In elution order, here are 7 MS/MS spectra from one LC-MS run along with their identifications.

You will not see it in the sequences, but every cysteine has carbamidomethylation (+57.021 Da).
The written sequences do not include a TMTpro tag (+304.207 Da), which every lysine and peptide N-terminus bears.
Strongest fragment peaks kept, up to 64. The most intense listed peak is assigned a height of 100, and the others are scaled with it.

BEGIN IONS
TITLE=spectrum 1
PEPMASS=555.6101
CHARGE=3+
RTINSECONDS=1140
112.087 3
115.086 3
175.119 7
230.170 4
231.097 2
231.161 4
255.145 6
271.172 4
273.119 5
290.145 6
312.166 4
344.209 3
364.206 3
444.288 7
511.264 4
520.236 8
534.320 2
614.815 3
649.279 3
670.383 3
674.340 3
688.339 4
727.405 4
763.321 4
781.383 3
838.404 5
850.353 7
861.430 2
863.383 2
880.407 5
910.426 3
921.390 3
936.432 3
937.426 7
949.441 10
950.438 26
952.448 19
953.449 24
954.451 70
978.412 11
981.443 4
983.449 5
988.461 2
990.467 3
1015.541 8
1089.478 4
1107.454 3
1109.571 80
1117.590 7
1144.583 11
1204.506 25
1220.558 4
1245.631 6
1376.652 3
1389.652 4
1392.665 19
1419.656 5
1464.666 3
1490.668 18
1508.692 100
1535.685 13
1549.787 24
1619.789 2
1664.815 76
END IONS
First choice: RPEGASNETERD
How sure: 0.90
Explained peaks: 290.145 -> y2, 520.236 -> y4, 649.279 -> y5, 763.321 -> y6, 850.353 -> y7, 921.390 -> y8, 978.412 -> y9, 1107.454 -> y10, 1204.506 -> y11, 231.161 -> b1 2+, 344.209 -> b3 2+, 688.339 -> b10 2+, 273.119 -> y2-NH3, 271.172 -> b2-NH3 2+, 670.383 -> b3-NH3, 727.405 -> b4-NH3, 364.206 -> b4-NH3 2+, 614.815 -> b9-H2O 2+, 1664.815 -> parent, 112.087 -> imm(R-NH3)

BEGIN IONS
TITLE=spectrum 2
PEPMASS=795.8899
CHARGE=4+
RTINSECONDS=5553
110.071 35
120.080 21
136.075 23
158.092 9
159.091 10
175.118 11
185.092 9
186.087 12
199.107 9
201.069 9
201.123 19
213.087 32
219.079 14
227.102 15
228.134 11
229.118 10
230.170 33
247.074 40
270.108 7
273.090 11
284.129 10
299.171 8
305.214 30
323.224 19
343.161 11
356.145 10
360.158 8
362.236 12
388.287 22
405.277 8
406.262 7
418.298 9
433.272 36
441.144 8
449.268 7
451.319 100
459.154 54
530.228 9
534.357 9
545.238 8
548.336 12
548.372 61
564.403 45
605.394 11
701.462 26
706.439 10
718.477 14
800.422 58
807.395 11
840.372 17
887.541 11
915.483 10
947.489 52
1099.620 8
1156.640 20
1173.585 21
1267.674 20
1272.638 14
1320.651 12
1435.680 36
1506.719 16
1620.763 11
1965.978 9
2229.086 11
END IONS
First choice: GSVHDFPEFDANQDAEALYTAM[Oxidation]K
How sure: 0.99
Explained peaks: 451.319 -> y1, 362.236 -> b1, 449.268 -> b2, 548.336 -> b3, 800.422 -> b5, 947.489 -> b6, 1173.585 -> b8, 1320.651 -> b9, 1435.680 -> b10, 1506.719 -> b11, 1620.763 -> b12, 534.357 -> y2-CH4SO, 605.394 -> y3-CH4SO, 706.439 -> y4-CH4SO, 915.483 -> y5-H2O, 1099.620 -> y7-H2O, 360.158 -> internal DFP, 110.071 -> imm(H), 120.080 -> imm(F), 136.075 -> imm(Y), 305.214 -> intact tag

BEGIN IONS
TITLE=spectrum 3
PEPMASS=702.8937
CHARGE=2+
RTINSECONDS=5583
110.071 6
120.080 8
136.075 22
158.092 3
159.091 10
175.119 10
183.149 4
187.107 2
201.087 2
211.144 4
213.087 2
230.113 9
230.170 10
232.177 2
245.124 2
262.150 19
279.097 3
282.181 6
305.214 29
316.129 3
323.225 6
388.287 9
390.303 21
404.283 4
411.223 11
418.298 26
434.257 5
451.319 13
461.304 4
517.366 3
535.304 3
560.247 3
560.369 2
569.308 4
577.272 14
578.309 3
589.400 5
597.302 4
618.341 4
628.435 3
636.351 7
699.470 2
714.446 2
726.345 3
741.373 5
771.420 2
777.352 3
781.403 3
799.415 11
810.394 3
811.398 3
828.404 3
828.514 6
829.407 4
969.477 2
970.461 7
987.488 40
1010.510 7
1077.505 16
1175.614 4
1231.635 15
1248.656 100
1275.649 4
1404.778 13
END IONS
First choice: IPLAEWESR
How sure: 0.99
Explained peaks: 175.119 -> y1, 262.150 -> y2, 577.272 -> y4, 777.352 -> y6, 987.488 -> y8, 418.298 -> b1, 628.435 -> b3, 699.470 -> b4, 828.514 -> b5, 158.092 -> y1-NH3, 245.124 -> y2-NH3, 560.247 -> y4-NH3, 969.477 -> y8-H2O, 970.461 -> y8-NH3, 390.303 -> a1, 1404.778 -> parent, 282.181 -> internal PLA, 411.223 -> internal PLAE, 597.302 -> internal PLAEW, 726.345 -> internal PLAEWE, 159.091 -> imm(W), 305.214 -> intact tag

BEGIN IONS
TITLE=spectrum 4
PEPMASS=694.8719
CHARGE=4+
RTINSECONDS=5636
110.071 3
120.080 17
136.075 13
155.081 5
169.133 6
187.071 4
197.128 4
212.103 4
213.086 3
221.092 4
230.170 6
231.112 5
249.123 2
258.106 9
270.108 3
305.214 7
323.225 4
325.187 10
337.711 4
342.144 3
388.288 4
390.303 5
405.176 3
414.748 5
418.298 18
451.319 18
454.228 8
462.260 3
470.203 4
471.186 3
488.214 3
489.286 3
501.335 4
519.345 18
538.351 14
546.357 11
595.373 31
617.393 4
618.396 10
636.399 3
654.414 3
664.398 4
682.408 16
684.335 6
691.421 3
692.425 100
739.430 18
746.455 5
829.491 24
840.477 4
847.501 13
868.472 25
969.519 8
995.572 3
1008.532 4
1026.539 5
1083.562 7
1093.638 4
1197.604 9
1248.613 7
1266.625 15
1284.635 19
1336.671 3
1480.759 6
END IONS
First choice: ITYGETGGNSPVQEFTVPGSK
How sure: 0.99
Explained peaks: 451.319 -> y1, 538.351 -> y2, 595.373 -> y3, 692.425 -> y4, 418.298 -> b1, 519.345 -> b2, 682.408 -> b3, 739.430 -> b4, 868.472 -> b5, 969.519 -> b6, 1026.539 -> b7, 1083.562 -> b8, 1197.604 -> b9, 1284.635 -> b10, 1480.759 -> b12, 337.711 -> y4-H2O 2+, 501.335 -> b2-H2O, 664.398 -> b3-H2O, 1008.532 -> b7-H2O, 1266.625 -> b10-H2O, 390.303 -> a1, 654.414 -> a3, 840.477 -> a5, 155.081 -> internal PG, 169.133 -> internal PV-CO, 187.071 -> internal GE, 197.128 -> internal PV, 221.092 -> internal YG, 231.112 -> internal FT-H2O, 249.123 -> internal FT, 258.106 -> internal QE, 325.187 -> internal PVQ, 405.176 -> internal QEF, 454.228 -> internal PVQE, 120.080 -> imm(F), 136.075 -> imm(Y), 305.214 -> intact tag

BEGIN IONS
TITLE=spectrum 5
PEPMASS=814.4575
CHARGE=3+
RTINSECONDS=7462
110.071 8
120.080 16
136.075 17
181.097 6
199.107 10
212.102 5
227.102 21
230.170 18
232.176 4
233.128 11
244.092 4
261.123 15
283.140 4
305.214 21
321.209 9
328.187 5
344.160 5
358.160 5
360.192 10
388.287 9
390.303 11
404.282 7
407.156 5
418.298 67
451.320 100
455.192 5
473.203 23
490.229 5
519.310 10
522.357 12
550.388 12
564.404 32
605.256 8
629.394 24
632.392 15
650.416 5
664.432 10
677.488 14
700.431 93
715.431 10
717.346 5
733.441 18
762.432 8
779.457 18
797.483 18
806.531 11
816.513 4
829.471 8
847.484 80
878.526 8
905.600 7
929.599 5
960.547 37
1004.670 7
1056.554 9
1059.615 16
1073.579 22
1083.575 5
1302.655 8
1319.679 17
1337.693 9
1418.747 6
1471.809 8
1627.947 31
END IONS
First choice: IPNAPYVLEDFVDNVK
How sure: 0.99
Explained peaks: 451.320 -> y1, 550.388 -> y2, 664.432 -> y3, 779.457 -> y4, 878.526 -> y5, 418.298 -> b1, 629.394 -> b3, 700.431 -> b4, 797.483 -> b5, 960.547 -> b6, 1059.615 -> b7, 762.432 -> y4-NH3, 390.303 -> a1, 212.102 -> internal PN, 233.128 -> internal PY-CO, 261.123 -> internal PY, 283.140 -> internal PNA, 358.160 -> internal LED, 360.192 -> internal PYV, 717.346 -> internal PYVLED, 120.080 -> imm(F), 136.075 -> imm(Y), 305.214 -> intact tag
Further peaks fit a co-eluting peptide: VDLTNPEYTVVVEIIK, charge 3, m/z 814.14; its peaks: 519.310 -> b2, 564.404 -> y2, 632.392 -> b3, 677.488 -> y3, 733.441 -> b4, 806.531 -> y4, 847.484 -> b5, 905.600 -> y5, 1004.670 -> y6, 1073.579 -> b7, 1337.693 -> b9

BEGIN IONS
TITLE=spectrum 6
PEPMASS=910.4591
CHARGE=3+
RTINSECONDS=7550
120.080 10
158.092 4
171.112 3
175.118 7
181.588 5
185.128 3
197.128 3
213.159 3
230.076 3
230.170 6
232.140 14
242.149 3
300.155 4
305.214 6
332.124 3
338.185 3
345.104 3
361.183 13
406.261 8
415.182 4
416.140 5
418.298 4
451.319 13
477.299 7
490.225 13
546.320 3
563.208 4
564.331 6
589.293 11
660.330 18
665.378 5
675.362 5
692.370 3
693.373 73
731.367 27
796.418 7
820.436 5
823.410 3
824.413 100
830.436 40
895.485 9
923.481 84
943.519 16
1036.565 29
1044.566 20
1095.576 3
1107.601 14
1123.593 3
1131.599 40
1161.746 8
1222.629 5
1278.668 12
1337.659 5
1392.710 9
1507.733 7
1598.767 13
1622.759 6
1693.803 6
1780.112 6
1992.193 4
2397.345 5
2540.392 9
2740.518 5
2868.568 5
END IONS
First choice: TASEMVLADDNFSTIVAAVEEGR
How sure: 0.99
Explained peaks: 175.118 -> y1, 232.140 -> y2, 361.183 -> y3, 490.225 -> y4, 589.293 -> y5, 660.330 -> y6, 731.367 -> y7, 830.436 -> y8, 943.519 -> y9, 1044.566 -> y10, 1131.599 -> y11, 1278.668 -> y12, 1392.710 -> y13, 1507.733 -> y14, 1622.759 -> y15, 1693.803 -> y16, 406.261 -> b1, 477.299 -> b2, 564.331 -> b3, 693.373 -> b4, 824.413 -> b5, 923.481 -> b6, 1036.565 -> b7, 1107.601 -> b8, 1222.629 -> b9, 1337.659 -> b10, 1598.767 -> b12, 158.092 -> y1-NH3, 546.320 -> b3-H2O, 675.362 -> b4-H2O, 665.378 -> a4, 796.418 -> a5, 895.485 -> a6, 171.112 -> internal VA, 185.128 -> internal LA, 213.159 -> internal VL, 230.076 -> internal DN, 242.149 -> internal VAA, 300.155 -> internal LAD, 345.104 -> internal DDN, 415.182 -> internal LADD, 416.140 -> internal ADDN, 120.080 -> imm(F), 305.214 -> intact tag

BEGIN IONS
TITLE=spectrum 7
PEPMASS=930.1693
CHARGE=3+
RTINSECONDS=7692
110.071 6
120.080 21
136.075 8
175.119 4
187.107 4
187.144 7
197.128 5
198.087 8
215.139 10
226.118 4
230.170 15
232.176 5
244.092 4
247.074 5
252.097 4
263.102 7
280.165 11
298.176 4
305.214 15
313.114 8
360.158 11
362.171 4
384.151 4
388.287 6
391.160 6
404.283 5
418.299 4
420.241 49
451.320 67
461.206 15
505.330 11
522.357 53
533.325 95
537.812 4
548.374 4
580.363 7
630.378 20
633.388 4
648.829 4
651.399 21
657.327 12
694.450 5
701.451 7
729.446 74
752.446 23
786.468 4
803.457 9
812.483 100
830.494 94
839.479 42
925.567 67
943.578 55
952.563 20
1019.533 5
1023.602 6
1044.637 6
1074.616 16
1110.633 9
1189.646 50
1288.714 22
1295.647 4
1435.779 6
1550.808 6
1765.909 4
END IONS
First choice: DIPVTIMDVFDQSALSTEAK
How sure: 0.99
Explained peaks: 451.320 -> y1, 522.357 -> y2, 651.399 -> y3, 752.446 -> y4, 839.479 -> y5, 952.563 -> y6, 1023.602 -> y7, 1110.633 -> y8, 420.241 -> b1, 533.325 -> b2, 630.378 -> b3, 729.446 -> b4, 830.494 -> b5, 943.578 -> b6, 1074.616 -> b7, 1189.646 -> b8, 1288.714 -> b9, 1435.779 -> b10, 1550.808 -> b11, 1765.909 -> b13, 633.388 -> y3-H2O, 812.483 -> b5-H2O, 925.567 -> b6-H2O, 505.330 -> a2, 701.451 -> a4, 187.144 -> internal TI-CO, 197.128 -> internal PV, 215.139 -> internal TI, 244.092 -> internal DQ, 247.074 -> internal MD, 263.102 -> internal FD, 280.165 -> internal PVT-H2O, 298.176 -> internal PVT, 360.158 -> internal IMD, 362.171 -> internal DVF, 391.160 -> internal FDQ, 461.206 -> internal TIMD, 657.327 -> internal PVTIMD, 120.080 -> imm(F), 305.214 -> intact tag

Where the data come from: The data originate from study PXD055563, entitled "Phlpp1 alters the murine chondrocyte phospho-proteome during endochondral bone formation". Sample species: Mus musculus. Sample details: material: chondrocytes; extract: total protein (unenriched); fraction: 06. The proteins underwent trypsin digestion. Which instrument? Orbitrap Fusion Lumos.